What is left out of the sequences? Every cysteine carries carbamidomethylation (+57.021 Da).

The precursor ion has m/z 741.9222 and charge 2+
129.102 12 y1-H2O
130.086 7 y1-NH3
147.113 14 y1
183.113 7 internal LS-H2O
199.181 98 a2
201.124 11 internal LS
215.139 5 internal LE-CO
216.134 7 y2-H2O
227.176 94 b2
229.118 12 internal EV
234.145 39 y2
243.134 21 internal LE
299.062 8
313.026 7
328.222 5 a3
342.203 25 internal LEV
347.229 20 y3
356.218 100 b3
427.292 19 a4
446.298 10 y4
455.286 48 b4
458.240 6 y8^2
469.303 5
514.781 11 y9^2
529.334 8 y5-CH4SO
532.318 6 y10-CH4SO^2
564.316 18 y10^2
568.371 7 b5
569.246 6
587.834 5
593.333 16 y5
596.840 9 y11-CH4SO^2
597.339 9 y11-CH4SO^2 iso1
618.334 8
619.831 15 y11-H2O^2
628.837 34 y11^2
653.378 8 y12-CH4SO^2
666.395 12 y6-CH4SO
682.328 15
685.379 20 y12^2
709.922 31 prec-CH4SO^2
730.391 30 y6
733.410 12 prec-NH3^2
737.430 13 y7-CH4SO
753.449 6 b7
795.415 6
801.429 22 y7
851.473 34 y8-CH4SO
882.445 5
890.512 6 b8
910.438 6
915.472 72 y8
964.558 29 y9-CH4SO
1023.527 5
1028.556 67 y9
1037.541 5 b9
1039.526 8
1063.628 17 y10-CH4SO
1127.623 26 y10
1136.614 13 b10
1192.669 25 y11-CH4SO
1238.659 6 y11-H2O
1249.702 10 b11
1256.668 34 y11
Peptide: ILEVINAHM[+15.9949]VLSK [99%]
PTMs: oxidation on M9
Error: +1.5 ppm
Intensity explained: 93%
Cleavages seen: 12 of 12
Protein match: Replication protein A 32 kDa subunit (RPA2, P15927)
Species: Homo sapiens
Stretches of unproven order: none

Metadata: Organism: Homo sapiens. Peptides were fragmented with HCD.